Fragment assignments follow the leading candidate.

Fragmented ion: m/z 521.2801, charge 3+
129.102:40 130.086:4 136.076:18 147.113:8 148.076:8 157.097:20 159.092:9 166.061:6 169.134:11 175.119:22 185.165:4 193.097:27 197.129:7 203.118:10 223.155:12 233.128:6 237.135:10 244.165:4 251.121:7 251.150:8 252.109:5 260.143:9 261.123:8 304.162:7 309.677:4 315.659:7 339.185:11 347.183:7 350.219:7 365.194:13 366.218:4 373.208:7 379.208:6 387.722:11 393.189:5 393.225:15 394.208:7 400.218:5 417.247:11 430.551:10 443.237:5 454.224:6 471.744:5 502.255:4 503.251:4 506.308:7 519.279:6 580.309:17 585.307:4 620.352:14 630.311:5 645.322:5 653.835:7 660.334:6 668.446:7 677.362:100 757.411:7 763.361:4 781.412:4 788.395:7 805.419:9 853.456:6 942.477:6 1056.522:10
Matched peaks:
y1+ +R 175.119
y2+ +E 304.162
y3+ +L 417.247
y4+ +Y 580.309
y5+ +P 677.362
y5++ 339.185
y6+ +Q 805.419
y7+ +H 942.477
y7++ 471.744
y8+ +N 1056.522
y9++ +I 585.307
y10++ +H 653.835
b1+ +(carb)-I 157.097
b3+ +VH 393.225
b4+ +I 506.308
b5+ +N 620.352
b6+ +H 757.411
b6++ 379.208
b7++ +Q 443.237
y3-NH3+ 400.218
y5-NH3+ 660.334
y6-NH3+ 788.395
y6-H2O++ 394.208
y10-NH3++ 645.322
a1+ 129.102
prec++ 781.412
int HI-CO 223.155
int PY-CO 233.128
int VH 237.135
int HI 251.150
int NH 252.109
int PY 261.123
int VHI 350.219
int HIN 365.194
int HINH 502.255
int PYLE 503.251
Imm-Y 136.076
Proposed sequence: (carb)-IVHINHQPYLER - near certain
Modifications: carbamylation on the N-terminus; Chemical formula: C70H108N22O19; Monoisotopic mass: 1560.8161 Da; Precursor error: +1.5 ppm; Intensity explained: 69%; Species: Homo sapiens

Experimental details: Taxonomy: Homo sapiens. Experimental condition: clinical group: histologically normal; time: adult; material: monocytes; extract: basic reversed-phase peptide fractionation; method: basic reversed-phase fractionation, LTQ Orbitrap Elite; fraction: 15. Dissociation method: HCD.